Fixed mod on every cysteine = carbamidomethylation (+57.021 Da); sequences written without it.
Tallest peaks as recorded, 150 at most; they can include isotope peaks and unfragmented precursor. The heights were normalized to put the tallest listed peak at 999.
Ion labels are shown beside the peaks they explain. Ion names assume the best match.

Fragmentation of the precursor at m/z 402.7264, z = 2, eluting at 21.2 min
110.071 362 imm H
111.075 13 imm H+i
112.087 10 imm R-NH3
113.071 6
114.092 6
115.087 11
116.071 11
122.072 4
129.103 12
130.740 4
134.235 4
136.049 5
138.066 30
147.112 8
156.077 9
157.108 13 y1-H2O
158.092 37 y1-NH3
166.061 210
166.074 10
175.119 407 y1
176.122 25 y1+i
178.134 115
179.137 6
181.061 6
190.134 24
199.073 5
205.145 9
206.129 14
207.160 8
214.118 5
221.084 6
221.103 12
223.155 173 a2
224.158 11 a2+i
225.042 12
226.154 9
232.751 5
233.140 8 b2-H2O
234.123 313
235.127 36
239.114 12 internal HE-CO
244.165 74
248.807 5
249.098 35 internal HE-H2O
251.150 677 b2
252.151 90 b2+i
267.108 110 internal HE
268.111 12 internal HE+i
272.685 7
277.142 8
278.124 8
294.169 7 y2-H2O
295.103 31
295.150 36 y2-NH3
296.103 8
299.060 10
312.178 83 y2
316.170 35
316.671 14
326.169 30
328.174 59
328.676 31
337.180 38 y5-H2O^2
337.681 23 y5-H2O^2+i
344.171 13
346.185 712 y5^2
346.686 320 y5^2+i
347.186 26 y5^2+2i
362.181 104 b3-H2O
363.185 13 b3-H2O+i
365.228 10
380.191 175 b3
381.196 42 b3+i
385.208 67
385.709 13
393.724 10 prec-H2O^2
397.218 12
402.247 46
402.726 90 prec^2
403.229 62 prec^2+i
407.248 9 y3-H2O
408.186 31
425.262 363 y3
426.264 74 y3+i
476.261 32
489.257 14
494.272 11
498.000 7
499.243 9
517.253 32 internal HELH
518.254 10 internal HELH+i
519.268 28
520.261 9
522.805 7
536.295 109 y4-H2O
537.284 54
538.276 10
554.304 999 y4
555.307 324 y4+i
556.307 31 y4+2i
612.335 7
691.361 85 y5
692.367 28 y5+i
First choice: LHELHR - high, 98%
PTMs: none; Calculated monoisotopic mass: 803.4402 Da; Precursor error: -2.5 ppm; Explained intensity: 78%; Bonds covered: 5 of 5; Measured neutral mass: 803.438 Da

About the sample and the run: organism=Homo sapiens. Enzymatic digestion was performed using trypsin. Acquired with HCD fragmentation.